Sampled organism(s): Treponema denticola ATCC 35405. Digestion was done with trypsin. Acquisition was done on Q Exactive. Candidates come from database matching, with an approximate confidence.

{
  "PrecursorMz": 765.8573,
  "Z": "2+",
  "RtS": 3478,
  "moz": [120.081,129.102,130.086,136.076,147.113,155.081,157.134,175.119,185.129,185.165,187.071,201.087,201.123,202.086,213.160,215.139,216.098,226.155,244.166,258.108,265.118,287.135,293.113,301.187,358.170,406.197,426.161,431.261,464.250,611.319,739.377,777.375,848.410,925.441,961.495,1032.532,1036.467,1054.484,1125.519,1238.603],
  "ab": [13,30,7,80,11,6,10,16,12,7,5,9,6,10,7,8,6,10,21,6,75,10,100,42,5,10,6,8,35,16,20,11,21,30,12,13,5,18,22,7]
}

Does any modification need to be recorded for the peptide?
No, nothing to report.

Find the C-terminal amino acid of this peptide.
Lysine, symbol K.

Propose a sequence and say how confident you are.
YEIAEGEGAFYGPK
Confidence: very high

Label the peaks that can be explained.
120.08 -> Imm-F, 129.10 -> y1-H2O, 130.09 -> y1-NH3, 136.08 -> Imm-Y, 147.11 -> y1, 155.08 -> int. GP, 157.13 -> int. IA-CO, 185.13 -> int. IA, 187.07 -> int. EG, 201.09 -> int. AE, 226.16 -> y2-H2O, 244.17 -> y2, 258.11 -> int. AEG, 265.12 -> a2, 293.11 -> b2, 301.19 -> y3, 406.20 -> b3, 464.25 -> y4, 611.32 -> y5, 739.38 -> y7, 925.44 -> y9, 1036.47 -> y10-H2O, 1054.48 -> y10, 1125.52 -> y11, 1238.60 -> y12

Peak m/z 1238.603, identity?
m/z 1238.603 is due to y12, that is, the last 12 residues (IAEGEGAFYGPK), charge 1+.